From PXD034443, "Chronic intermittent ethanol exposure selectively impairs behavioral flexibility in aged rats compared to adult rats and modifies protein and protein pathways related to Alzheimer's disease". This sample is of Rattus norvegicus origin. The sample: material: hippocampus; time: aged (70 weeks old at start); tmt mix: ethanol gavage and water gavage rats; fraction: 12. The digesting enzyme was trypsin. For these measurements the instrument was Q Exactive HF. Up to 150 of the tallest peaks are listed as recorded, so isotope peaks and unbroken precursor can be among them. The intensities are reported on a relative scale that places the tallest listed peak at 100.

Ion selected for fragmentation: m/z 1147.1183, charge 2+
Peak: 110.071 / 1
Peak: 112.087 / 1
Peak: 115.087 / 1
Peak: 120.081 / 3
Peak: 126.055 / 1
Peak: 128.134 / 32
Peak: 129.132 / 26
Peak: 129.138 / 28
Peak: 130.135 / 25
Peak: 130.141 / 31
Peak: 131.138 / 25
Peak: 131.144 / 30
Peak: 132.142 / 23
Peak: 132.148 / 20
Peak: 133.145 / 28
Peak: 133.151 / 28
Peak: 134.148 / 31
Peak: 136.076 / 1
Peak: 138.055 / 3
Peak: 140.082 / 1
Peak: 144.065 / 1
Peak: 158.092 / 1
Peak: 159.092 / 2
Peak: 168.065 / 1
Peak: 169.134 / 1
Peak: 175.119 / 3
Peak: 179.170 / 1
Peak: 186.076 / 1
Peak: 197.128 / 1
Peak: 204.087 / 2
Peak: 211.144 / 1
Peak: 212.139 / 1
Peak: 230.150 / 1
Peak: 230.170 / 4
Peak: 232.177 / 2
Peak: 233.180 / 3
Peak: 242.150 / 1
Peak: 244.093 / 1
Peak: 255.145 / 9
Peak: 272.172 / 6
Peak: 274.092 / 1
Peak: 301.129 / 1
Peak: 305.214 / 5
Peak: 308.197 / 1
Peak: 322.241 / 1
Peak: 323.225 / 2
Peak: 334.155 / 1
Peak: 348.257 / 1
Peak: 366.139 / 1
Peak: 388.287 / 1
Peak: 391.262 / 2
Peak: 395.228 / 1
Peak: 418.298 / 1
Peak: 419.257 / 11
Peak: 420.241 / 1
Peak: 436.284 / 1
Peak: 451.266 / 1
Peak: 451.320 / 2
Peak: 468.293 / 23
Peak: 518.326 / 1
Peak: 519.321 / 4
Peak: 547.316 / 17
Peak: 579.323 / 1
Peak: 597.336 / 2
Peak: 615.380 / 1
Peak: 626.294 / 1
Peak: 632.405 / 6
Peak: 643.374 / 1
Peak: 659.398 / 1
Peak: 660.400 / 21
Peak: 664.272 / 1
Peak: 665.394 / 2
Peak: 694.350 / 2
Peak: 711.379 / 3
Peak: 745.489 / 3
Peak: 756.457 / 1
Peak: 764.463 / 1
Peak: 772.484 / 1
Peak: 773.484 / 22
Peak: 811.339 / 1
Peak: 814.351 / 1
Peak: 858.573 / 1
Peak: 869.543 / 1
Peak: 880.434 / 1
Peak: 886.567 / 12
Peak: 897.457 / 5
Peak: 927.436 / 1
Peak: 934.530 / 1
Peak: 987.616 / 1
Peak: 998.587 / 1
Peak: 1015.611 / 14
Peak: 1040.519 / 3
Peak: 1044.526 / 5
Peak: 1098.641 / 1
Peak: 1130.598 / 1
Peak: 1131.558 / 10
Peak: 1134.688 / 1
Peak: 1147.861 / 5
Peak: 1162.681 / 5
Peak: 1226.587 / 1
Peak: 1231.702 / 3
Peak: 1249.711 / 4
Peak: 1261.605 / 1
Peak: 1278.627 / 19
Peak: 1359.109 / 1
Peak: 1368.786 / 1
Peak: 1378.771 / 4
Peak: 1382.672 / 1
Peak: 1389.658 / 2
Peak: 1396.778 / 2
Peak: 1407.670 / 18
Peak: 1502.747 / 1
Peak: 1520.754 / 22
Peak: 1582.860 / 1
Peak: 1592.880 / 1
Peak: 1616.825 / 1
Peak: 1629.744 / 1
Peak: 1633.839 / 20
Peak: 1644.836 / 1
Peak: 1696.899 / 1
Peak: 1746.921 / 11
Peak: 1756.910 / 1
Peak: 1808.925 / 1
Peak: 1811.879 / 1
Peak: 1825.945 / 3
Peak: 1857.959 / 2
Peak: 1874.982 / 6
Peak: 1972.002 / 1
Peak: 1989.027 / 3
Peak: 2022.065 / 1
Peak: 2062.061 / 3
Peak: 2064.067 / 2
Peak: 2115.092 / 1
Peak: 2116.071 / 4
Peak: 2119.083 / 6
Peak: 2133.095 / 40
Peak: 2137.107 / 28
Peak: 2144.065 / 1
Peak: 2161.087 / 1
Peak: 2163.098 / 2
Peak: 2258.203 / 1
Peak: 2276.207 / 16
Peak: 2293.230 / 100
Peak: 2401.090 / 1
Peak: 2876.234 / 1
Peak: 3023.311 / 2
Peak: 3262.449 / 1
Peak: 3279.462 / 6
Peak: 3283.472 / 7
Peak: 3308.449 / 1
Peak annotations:
175.119 → y1
272.172 → y2
468.293 → y4
597.336 → y5
711.379 → y6
897.457 → y7
1044.526 → y8
1131.558 → y9
1278.627 → y10
1407.670 → y11
1520.754 → y12
1633.839 → y13
1746.921 → y14
1874.982 → y15
419.257 → b1
547.316 → b2
660.400 → b3
773.484 → b4
886.567 → b5
1015.611 → b6
1162.681 → b7
1249.711 → b8
1396.778 → b9
1582.860 → b10
1696.899 → b11
1825.945 → b12
2022.065 → b14
158.092 → y1-17
255.145 → y2-17
451.266 → y4-17
579.323 → y5-18
694.350 → y6-17
880.434 → y7-17
1261.605 → y10-17
1389.658 → y11-18
1502.747 → y12-18
1616.825 → y13-17
1857.959 → y15-17
643.374 → b3-17
756.457 → b4-17
869.543 → b5-17
998.587 → b6-17
1231.702 → b8-18
1378.771 → b9-18
1808.925 → b12-17
391.262 → a1
519.321 → a2
632.405 → a3
745.489 → a4
858.573 → a5
987.616 → a6
1134.688 → a7
1368.786 → a9
2293.230 → parent
169.134 → internal PV-28
197.128 → internal PV
242.150 → internal QL
244.093 → internal NE
301.129 → internal WN
334.155 → internal FW
112.087 → immonium R-17
120.081 → immonium F
159.092 → immonium W
305.214 → intact tag
128.134 → tag reporter
129.132 → tag reporter
129.138 → tag reporter
130.135 → tag reporter
130.141 → tag reporter
131.138 → tag reporter
131.144 → tag reporter
132.142 → tag reporter
132.148 → tag reporter
133.145 → tag reporter
133.151 → tag reporter
134.148 → tag reporter
Plausible peptides:
* [+304.2071]-NQLLLEFSFWNEPVPR (firm)
Elemental formula: C102[13C]7H162N24[15N]2O28
Theoretical neutral mass: 2292.2227 Da
Mass error: -0.3 ppm
Share of listed intensity explained: 80%
Bonds covered: 14 of 15
Precursor neutral mass: 2292.222 Da
Residues the ladder does not order: P13-V14